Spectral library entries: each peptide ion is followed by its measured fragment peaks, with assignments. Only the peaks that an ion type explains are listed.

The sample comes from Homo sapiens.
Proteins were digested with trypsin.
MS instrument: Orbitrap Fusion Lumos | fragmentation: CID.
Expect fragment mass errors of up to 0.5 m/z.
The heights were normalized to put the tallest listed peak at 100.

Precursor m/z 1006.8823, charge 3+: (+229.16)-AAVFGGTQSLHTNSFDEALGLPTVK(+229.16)
376.27 ... 10% (y1); 673.46 ... 100% (y4); 674.43 ... 52% (y4 iso1); 700.52 ... 6% (b12++);
757.84 ... 12% (b13++); 786.46 ... 10% (y5); 843.54 ... 42% (y6); 844.53 ... 28% (y6 iso1);
932.32 ... 29% (b16++); 956.55 ... 12% (y7); 996.62 ... 6% (b17++); 1088.83 ... 31% (b19++);
1117.42 ... 52% (b20++); 1143.57 ... 6% (b10-H2O); 1156.62 ... 9% (y9); 1271.66 ... 5% (y10);
1272.57 ... 7% (b23++)
Confidence in the match: firm

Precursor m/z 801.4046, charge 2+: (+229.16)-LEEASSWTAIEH
267.10 ... 11% (y2-H2O); 285.11 ... 10% (y2); 343.22 ... 3% (b1); 398.17 ... 6% (y3);
469.21 ... 5% (y4); 472.26 ... 4% (b2); 570.27 ... 6% (y5); 601.35 ... 7% (b3);
672.34 ... 9% (b4); 741.44 ... 3% (b5-H2O); 756.22 ... 3% (y6); 759.40 ... 10% (b5);
792.38 ... 26% (p-H2O++); 828.45 ... 9% (b6-H2O); 843.35 ... 2% (y7); 846.41 ... 12% (b6);
930.40 ... 4% (y8); 1001.45 ... 4% (y9); 1004.52 ... 3% (a7); 1014.51 ... 11% (b7-H2O);
1032.51 ... 11% (b7); 1115.52 ... 6% (b8-H2O); 1130.49 ... 4% (y10); 1133.58 ... 19% (b8);
1186.56 ... 16% (b9-H2O); 1204.62 ... 43% (b9); 1259.56 ... 5% (y11); 1289.69 ... 3% (a10);
1299.58 ... 2% (b10-H2O); 1317.70 ... 72% (b10); 1318.56 ... 3% (b10 iso1); 1446.73 ... 100% (b11);
1447.70 ... 6% (b11 iso1)
Confidence in the match: firm

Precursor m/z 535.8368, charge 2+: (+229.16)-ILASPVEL
243.07 ... 24% (y2-H2O); 261.16 ... 19% (y2); 456.26 ... 9% (b2); 457.21 ... 34% (y4);
526.93 ... 87% (p-H2O++); 544.29 ... 8% (y5); 614.36 ... 66% (b4); 810.55 ... 100% (b6);
939.54 ... 32% (b7)
Confidence in the match: firm

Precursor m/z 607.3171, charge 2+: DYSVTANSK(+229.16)
251.08 ... 7% (a2); 279.06 ... 7% (b2); 348.10 ... 21% (b3-H2O); 366.20 ... 12% (b3);
375.19 ... 7% (y5++); 376.32 ... 34% (y1); 424.73 ... 7% (y6++); 447.17 ... 51% (b4-H2O);
459.42 ... 12% (y7-H2O++); 463.31 ... 38% (y2); 465.14 ... 13% (b4); 468.28 ... 23% (y7++);
548.24 ... 12% (b5-H2O); 559.36 ... 3% (y3-H2O); 560.30 ... 10% (y3-NH3); 566.24 ... 23% (b5);
577.35 ... 76% (y3); 578.19 ... 6% (y3 iso1); 598.51 ... 94% (p-H2O++); 619.28 ... 16% (b6-H2O);
637.26 ... 28% (b6); 648.39 ... 41% (y4); 731.39 ... 5% (y5-H2O); 732.42 ... 12% (y5-NH3);
734.28 ... 6% (b7-NH3); 749.43 ... 100% (y5); 751.29 ... 12% (b7); 820.37 ... 5% (b8-H2O);
838.38 ... 18% (b8); 848.50 ... 10% (y6); 935.51 ... 7% (y7)
Confidence in the match: firm

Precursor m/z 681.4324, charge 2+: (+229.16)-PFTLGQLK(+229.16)
376.33 ... 76% (y1); 446.28 ... 30% (a2); 474.33 ... 48% (b2); 489.35 ... 47% (y2);
547.41 ... 14% (a3); 557.37 ... 21% (b3-H2O); 575.38 ... 92% (b3); 600.37 ... 7% (y3-NH3);
617.45 ... 30% (y3); 657.36 ... 7% (y4-NH3); 670.39 ... 24% (b4-H2O); 672.62 ... 73% (p-H2O++);
674.44 ... 100% (y4); 688.43 ... 32% (b4); 745.44 ... 33% (b5); 787.56 ... 74% (y5);
788.56 ... 7% (y5 iso1); 845.56 ... 11% (a6); 873.52 ... 63% (b6); 888.59 ... 74% (y6);
889.62 ... 9% (y6 iso1); 986.55 ... 57% (b7); 1035.63 ... 27% (y7)
Confidence in the match: firm

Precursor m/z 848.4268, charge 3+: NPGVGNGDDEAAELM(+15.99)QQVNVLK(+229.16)
376.27 ... 16% (y1); 489.33 ... 31% (y2); 490.34 ... 5% (y2 iso1); 588.41 ... 10% (y3);
702.47 ... 25% (y4); 703.52 ... 4% (y4 iso1); 723.89 ... 3% (y10++); 743.78 ... 3% (b15++);
801.51 ... 11% (y5); 802.61 ... 3% (y5 iso1); 807.81 ... 5% (b16++); 826.23 ... 5% (b9);
871.91 ... 8% (b17++); 921.36 ... 39% (b18++); 929.51 ... 5% (y6); 955.45 ... 3% (b10);
978.40 ... 5% (b19++); 1026.46 ... 5% (b11); 1027.95 ... 100% (b20++); 1084.56 ... 10% (b21++);
1097.37 ... 8% (b12); 1204.61 ... 3% (y8); 1226.46 ... 11% (b13); 1339.52 ... 7% (b14);
1486.51 ... 5% (b15)
Confidence in the match: firm